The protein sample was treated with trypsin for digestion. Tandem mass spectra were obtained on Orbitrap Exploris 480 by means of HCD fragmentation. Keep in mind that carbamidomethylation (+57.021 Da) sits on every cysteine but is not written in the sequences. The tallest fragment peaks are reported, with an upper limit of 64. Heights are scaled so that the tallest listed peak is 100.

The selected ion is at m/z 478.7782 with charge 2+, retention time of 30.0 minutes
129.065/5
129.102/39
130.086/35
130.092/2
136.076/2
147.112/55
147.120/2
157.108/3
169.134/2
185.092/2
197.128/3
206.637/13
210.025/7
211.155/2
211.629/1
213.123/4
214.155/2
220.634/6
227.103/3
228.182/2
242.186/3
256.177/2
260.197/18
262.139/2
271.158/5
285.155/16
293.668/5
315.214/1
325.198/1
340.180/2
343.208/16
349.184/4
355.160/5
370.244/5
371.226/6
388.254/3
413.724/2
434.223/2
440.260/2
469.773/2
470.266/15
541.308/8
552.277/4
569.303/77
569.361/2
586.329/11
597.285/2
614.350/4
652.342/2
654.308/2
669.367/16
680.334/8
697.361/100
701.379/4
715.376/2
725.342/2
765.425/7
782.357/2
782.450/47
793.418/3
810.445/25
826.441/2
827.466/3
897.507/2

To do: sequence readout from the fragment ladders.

For the precursor at m/z 478.7782 in charge state 2+, the neutral mass is 955.542 Da.

Starting from water plus a proton (19.018), the y series reads from the C-terminus:
y1 147.112: +128.094 = K
y2 260.197: +113.085 = L/I
y3 388.254: +128.057 = Q
y5 614.350: +226.096 = a gap that fits E + P (order open)
y6 701.379: +87.029 = S
The gap from the last y ion to the whole peptide (MH+) is 255.17, which corresponds to a gap that fits R + V (order open)

b ions read from the N-terminal end; the starting point is a proton (1.007):
b2 256.177: +255.170 = a gap that fits R + V (order open)
b3 343.208: +87.031 = S
b4 440.260: +97.052 = P
b5 569.303: +129.043 = E
b6 697.361: +128.058 = Q
b7 810.445: +113.084 = L/I
Between the last b ion and the whole peptide (MH+ - H2O): 128.09 = K

That gives <255.170>SPEQLK; these steps do not settle the rest. Leu and Ile weigh the same, so both are written L.

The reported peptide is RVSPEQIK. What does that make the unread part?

- RV: calculated 255.170, observed 255.170
Its calculated mass is 955.545 Da, and the precursor gives 955.542.

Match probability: 99%
Fragment ions:
697.361: b6
569.303: b5
147.112: y1
782.450: a7
129.102: y1-H2O
130.086: y1-NH3
810.445: b7
260.197: y2
285.155: b5++
343.208: b3
669.367: a6
470.266: p-NH3++
541.308: a5
680.334: b6-NH3
371.226: y3-NH3
220.634: b4++
370.244: y3-H2O
355.160: int PEQ
349.184: b6++
614.350: y5
552.277: b5-NH3
701.379: y6
388.254: y3
227.103: int PE
793.418: b7-NH3
242.186: y2-H2O
256.177: b2
340.180: b6-H2O++
440.260: b4
185.092: int SP
469.773: p-H2O++
228.182: a2
325.198: b3-H2O
315.214: a3
211.629: b4-H2O++